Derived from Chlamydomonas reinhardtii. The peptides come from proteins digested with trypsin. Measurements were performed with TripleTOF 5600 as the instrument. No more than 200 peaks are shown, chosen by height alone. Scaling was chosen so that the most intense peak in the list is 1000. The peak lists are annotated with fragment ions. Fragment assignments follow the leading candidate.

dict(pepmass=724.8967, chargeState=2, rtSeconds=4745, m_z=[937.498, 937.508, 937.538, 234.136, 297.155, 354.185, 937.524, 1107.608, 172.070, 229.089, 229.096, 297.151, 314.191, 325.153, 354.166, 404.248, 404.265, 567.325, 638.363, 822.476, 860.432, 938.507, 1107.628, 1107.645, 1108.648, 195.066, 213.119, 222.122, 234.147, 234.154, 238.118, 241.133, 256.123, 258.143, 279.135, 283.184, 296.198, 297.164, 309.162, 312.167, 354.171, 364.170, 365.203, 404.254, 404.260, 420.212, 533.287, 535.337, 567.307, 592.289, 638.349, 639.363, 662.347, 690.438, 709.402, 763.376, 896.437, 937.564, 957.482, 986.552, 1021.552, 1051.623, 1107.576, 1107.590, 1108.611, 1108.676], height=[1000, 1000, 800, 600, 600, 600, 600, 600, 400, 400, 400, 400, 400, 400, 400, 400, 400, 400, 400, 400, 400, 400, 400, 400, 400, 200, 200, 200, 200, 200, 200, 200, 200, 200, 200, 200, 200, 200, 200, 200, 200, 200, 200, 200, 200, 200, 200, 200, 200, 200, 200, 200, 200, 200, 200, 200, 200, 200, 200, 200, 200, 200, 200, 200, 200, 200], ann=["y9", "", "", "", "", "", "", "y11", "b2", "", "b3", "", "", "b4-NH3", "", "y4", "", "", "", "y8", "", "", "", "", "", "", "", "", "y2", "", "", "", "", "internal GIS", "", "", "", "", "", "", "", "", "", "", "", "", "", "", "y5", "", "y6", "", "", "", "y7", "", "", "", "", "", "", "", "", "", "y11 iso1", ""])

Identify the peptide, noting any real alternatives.
#1 GNGLGLDLAAYGISK, 0.99

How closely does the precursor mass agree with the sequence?
Error in ppm: +8.1 (calculated m/z 724.8908).

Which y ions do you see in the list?
y2, y4, y5, y6, y7, y8, y9 and y11.

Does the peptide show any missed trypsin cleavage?
No missed cleavages.

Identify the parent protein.
1-deoxy-D-xylulose-5-phosphate synthase (dxs, O81954), residues 564 to 578.